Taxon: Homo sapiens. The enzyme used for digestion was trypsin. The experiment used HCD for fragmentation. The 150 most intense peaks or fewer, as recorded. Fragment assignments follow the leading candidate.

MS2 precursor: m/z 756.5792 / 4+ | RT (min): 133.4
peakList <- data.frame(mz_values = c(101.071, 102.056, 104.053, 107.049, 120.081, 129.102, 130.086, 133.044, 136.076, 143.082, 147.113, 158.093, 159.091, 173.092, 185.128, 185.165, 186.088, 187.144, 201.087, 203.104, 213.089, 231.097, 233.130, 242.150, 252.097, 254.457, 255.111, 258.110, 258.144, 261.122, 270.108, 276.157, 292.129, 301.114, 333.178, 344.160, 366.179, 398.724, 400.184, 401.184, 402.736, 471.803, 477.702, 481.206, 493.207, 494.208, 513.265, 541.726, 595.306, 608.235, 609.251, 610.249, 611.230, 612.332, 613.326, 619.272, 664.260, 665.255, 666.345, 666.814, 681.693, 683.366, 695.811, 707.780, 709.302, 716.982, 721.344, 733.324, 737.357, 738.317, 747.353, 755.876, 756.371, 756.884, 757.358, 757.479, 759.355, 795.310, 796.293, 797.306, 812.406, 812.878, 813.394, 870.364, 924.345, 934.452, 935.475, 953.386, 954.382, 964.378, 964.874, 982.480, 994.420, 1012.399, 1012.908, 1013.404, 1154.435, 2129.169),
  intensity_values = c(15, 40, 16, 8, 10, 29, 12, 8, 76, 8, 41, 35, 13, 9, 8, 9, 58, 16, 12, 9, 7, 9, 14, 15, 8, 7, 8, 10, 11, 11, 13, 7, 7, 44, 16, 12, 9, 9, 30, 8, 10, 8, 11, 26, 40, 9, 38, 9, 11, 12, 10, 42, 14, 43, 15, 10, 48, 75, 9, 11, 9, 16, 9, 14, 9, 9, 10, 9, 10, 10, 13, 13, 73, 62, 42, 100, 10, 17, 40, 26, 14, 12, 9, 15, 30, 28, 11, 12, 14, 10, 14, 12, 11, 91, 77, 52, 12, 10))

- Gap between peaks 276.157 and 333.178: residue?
  Spacing 57.021 -> glycine (G), residue mass 57.021.

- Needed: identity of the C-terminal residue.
  It is lysine (K).

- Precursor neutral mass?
  Neutral mass = 4 × (m/z − 1.00728) = 3022.288 Da.

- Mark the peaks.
  147.113: y1 | 276.157: y2 | 333.178: y3 | 493.207: y4 | 608.235: y5 | 665.255: y6 | 796.293: y7 | 924.345: y8 | 1154.435: y10 | 707.780: y12(2+) | 1012.399: y18(2+) | 186.088: b2 | 301.114: b3 | 400.184: b4 | 513.265: b5 | 612.332: b6 | 683.366: b7 | 812.406: b8 | 129.102: y1-18 | 130.086: y1-17 | 258.144: y2-18 | 595.306: b6-17 | 666.345: b7-17 | 982.480: b10-18 | 158.093: a2 | 173.092: int(AE-28) | 201.087: int(AE) | 203.104: int(TE-28) | 231.097: int(TE) | 233.130: int(PY-28) | 258.110: int(EQ) | 261.122: int(PY) | 366.179: int(PPGN) | 481.206: int(PPGND) | 610.249: int(PPGNDE) | 619.272: int(PYTEQ) | 101.071: immonium Q | 102.056: immonium E | 104.053: immonium M | 133.044: immonium C(cam) | 136.076: immonium Y | 401.184: b4 isotope | 494.208: y4 isotope | 1012.908: y18(2+) isotope | 1013.404: y18(2+) 2nd isotope

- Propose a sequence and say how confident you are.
  NADVLVAESTPPGNDEPYTEQMGN(deam)C(cam)GEK [secure]

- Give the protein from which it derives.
  Calcium-activated chloride channel regulator 1 (CLCA1, A8K7I4), residues 101 to 128.

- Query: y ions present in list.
  y1, y2, y3, y4, y5, y6, y7, y8, y10, y12 and y18.